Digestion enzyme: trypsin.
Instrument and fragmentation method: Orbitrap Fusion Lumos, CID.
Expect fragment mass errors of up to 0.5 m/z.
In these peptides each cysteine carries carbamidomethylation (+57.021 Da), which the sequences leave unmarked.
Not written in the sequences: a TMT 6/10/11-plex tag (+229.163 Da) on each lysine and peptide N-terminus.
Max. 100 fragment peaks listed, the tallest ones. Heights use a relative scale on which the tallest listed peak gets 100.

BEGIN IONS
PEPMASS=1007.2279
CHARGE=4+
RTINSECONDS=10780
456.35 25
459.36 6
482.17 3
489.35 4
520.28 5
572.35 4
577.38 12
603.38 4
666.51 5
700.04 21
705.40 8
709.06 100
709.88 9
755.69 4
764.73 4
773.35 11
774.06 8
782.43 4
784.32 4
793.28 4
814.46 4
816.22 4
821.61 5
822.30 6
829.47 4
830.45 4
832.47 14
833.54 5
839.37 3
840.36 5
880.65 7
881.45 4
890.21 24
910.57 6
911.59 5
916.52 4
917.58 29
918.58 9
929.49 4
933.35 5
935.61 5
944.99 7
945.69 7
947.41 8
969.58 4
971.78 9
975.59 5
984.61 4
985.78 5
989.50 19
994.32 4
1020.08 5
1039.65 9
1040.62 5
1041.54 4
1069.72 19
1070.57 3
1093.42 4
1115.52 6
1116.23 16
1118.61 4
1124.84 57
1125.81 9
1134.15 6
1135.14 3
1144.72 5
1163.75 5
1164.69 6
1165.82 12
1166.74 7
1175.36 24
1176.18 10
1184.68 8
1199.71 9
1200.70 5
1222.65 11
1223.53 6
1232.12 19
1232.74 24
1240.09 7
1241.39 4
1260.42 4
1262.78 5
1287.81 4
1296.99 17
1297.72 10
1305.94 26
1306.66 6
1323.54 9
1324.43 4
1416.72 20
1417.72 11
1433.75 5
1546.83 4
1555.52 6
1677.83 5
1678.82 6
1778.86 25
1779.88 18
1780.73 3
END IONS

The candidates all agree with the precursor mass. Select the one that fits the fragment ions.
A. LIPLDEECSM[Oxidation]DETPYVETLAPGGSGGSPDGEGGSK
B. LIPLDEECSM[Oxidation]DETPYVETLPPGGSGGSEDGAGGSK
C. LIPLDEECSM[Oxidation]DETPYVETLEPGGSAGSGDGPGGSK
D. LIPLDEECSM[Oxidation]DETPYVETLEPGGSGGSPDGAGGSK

Select D (LIPLDEECSM[Oxidation]DETPYVETLEPGGSGGSPDGAGGSK). A count of matched b and y ions gives 21 for A, 21 for B, 24 for C and 27 for D.

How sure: 99%
Peak assignments:
ion	m/z
y15^2+	709.06
y22^2+	1124.84
y8	917.58
b20^2+	1305.94
b2	456.35
b13	1778.86
y23^2+	1175.36
y15	1416.72
b19-18^2+	1232.12
b16^2+	1069.72
b13 M+1	1779.88
y25^2+ or b20-18^2+	1296.99
y4	577.38
y16^2+	773.35
y15 M+1	1417.72
b7	1039.65
b8	1199.71
y8 M+1	918.58
y6	705.40
b18^2+	1184.68
y18^2+	880.65
y19^2+	944.99
b17^2+	1134.15
b6	910.57
b12 M+1	1678.82
b7 M+1	1040.62
y13	1262.78
b4	666.51
b10	1433.75
b12	1677.83
b8 M+1	1200.70
y11	1118.61